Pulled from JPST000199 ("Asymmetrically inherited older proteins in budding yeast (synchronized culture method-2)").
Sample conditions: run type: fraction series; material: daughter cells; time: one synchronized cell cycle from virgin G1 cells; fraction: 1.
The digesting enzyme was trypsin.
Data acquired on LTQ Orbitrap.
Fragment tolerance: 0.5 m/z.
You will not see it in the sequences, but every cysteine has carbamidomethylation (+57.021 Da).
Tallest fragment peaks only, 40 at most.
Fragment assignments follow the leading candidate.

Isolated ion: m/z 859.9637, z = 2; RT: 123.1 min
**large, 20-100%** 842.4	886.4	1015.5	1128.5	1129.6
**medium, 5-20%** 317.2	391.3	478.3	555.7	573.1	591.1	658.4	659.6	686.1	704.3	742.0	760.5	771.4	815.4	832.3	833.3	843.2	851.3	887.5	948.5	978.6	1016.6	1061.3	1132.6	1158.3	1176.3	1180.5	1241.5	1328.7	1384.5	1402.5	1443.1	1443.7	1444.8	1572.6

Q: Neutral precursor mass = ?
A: 1717.913 Da, obtained as 2 × (m/z − 1.00728).

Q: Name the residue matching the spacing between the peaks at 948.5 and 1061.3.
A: The difference is 112.8, which corresponds to leucine or isoleucine (L/I), residue mass 113.1.

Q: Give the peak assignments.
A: 317.2 -> y3, 555.7 -> y10-H2O^2+, 573.1 -> b5-H2O, 591.1 -> b5, 658.4 -> y6, 686.1 -> b6-H2O, 704.3 -> b6, 771.4 -> y7, 815.4 -> b7-H2O, 833.3 -> b7, 886.4 -> y8, 887.5 -> y8 M+1, 948.5 -> b8, 1015.5 -> y9, 1016.6 -> y9 M+1, 1061.3 -> b9, 1128.5 -> y10, 1129.6 -> y10 M+1, 1158.3 -> b10-H2O, 1176.3 -> b10, 1241.5 -> y11, 1328.7 -> y12, 1384.5 -> b12-H2O, 1402.5 -> b12, 1443.7 -> y13, 1444.8 -> y13 M+1, 1572.6 -> b14

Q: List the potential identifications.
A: FQDSILEDLDLLGIK (99%)

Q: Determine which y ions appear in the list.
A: y3, y6, y7, y8, y9, y10, y11, y12 and y13.